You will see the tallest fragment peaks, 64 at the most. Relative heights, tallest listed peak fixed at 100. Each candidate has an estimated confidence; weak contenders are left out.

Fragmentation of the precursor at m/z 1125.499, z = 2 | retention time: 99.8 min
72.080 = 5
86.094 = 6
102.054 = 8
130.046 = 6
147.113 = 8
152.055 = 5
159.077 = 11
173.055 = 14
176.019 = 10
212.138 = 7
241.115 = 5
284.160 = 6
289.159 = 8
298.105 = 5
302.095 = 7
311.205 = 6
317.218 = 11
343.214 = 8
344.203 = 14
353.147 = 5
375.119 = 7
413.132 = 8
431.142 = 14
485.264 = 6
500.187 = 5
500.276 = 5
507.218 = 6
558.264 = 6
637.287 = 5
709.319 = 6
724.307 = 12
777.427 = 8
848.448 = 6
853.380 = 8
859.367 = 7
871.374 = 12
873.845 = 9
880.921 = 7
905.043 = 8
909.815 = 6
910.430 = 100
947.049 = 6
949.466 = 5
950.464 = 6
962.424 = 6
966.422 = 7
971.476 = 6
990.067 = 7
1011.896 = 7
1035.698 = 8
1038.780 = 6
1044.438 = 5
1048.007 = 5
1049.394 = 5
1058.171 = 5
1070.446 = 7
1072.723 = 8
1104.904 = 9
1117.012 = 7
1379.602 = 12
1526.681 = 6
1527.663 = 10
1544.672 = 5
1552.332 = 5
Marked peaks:
- y1 +K, 147.113
- y3 +GL, 317.218
- y7, 777.427
- y9 +GD, 949.466
- y12 +DEW, 1379.602
- y13 +F, 1526.681
- y16++ +PPV, 910.430
- b2 +GD, 173.055
- b3 +E, 302.095
- b4 +E, 431.142
- b7 +PPV, 724.307
- b8 +F, 871.374
- y17-NH3++, 966.422
- b4-H2O, 413.132
- b8-H2O, 853.380
- V immonium, 72.080
- L/I immonium, 86.094
- E immonium, 102.054
- y9 isotope, 950.464
Sequence: GDEEPPVFDEWGDMTIDGLK
Reliability: 90%
Not ruled out: none close
Monoisotopic mass: 2248.9834 Da
Cleavages seen: 9 of 19
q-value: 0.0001
Protein match: DUF4013 domain-containing protein (HFX_2876, I3R8I6)
Protein's organism: Haloferax mediterranei
Observed mass: 2248.983 Da
Order taken from the database: G1-D2, P5-V7, D9-W11, G12-D13, M14-D17, G18-L19

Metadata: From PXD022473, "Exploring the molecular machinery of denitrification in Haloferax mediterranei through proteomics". The sample was prepared from Haloferax mediterranei ATCC 33500. The proteins underwent trypsin digestion. Which fragmentation method? CID.